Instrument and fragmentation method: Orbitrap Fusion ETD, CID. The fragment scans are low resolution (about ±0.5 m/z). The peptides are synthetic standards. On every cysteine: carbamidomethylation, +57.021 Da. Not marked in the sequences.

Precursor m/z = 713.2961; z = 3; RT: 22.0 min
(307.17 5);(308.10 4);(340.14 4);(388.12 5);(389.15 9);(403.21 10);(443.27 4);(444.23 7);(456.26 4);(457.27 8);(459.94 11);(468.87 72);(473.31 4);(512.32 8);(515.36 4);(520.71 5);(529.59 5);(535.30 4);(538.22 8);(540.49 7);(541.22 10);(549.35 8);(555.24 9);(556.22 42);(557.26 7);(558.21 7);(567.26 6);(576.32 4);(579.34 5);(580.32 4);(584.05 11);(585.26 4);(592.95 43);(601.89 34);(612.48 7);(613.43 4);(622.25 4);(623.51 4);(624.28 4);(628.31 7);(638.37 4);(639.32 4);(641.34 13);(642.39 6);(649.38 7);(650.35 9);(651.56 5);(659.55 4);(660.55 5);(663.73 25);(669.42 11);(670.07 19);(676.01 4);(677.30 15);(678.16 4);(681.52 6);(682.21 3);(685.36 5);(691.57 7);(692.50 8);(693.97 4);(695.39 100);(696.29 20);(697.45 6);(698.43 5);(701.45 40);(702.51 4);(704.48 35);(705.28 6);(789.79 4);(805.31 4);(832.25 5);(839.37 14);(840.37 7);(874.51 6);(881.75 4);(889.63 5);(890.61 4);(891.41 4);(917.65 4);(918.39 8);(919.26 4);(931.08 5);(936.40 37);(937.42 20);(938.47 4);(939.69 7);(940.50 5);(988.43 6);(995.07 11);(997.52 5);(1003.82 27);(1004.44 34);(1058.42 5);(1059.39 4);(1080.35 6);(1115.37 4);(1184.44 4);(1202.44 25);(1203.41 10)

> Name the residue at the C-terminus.
L/I, leucine or isoleucine.

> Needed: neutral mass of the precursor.
Mass (neutral) 2136.866 Da, computed as (m/z − 1.00728) × 3.

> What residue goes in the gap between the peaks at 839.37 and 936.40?
They sit 97.03 apart, and that matches proline (P) (residue mass 97.05).

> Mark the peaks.
468.87: y8(2+); 541.22: y10(2+); 555.24: y16(3+); 592.95: b13-H2O(2+); 601.89: b13(2+); 641.34: b14-H2O(2+); 650.35: b14(2+); 839.37: y7; 840.37: y7 M+1; 936.40: y8; 937.42: y8 M+1; 995.07: b20-H2O(2+); 1003.82: b20(2+); 1058.42: b11; 1059.39: b11 M+1; 1115.37: b12; 1202.44: b13; 1203.41: b13 M+1

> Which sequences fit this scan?
GSDTDSEHSAAGSPPCHSPEL
Probability correct: 99%

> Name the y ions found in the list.
y7, y8, y10 and y16.

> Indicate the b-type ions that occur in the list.
b11, b12, b13, b14 and b20.

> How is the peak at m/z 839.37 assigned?
m/z 839.37 is y7: the last 7 residues (PCHSPEL), charge 1+.